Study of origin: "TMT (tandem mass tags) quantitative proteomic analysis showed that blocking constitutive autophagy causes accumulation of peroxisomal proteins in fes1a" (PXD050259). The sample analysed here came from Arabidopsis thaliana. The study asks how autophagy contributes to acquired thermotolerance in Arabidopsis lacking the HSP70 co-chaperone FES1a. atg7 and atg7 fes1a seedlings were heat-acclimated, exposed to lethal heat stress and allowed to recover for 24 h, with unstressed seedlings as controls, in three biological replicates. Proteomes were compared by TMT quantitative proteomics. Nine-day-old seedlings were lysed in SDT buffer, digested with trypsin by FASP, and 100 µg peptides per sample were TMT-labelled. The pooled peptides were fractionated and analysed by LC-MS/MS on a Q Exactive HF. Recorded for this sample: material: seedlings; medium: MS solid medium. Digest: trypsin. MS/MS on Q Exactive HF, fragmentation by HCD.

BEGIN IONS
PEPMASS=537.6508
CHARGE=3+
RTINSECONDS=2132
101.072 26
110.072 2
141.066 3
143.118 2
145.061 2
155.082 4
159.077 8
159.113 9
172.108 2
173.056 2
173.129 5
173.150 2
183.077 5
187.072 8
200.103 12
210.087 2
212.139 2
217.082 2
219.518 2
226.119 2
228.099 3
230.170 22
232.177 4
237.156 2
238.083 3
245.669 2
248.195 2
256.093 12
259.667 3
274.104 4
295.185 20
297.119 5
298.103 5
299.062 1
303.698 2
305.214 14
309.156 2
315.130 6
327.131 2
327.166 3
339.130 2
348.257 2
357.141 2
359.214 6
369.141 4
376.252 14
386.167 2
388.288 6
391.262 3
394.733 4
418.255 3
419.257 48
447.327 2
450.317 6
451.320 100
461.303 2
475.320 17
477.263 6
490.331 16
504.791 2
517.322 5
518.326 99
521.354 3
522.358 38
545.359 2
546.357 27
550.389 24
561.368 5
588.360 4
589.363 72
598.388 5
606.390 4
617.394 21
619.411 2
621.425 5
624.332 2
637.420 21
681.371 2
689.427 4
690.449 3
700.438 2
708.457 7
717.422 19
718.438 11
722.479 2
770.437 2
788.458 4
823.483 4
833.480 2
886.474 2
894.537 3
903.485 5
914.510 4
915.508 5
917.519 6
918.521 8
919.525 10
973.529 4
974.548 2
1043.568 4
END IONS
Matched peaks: 451.32 y1, 550.39 y2, 637.42 y3, 708.46 y4, 823.48 y5, 419.26 b1, 518.33 b2, 589.36 b3, 717.42 b4, 788.46 b5, 903.49 b6, 619.41 y3-H2O, 690.45 y4-H2O, 391.26 a1, 490.33 a2, 561.37 a3, 689.43 a4, 141.07 AS-H2O internal, 159.08 AS internal, 172.11 AQ-CO internal, 187.07 AD internal, 200.10 AQ internal, 256.09 DAS-H2O internal, 274.10 DAS internal, 315.13 QAD internal, 386.17 AQAD internal, 101.07 immonium Q, 305.21 cleaved tag
Candidates, best first:
1. [TMTpro]-NVAQADASVK[TMTpro] (firm, 99%)
Molecular formula: C57[13C]14H121N15[15N]4O22 | Precursor mass error: +1.3 ppm | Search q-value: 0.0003 | Residues whose order the peaks leave open: none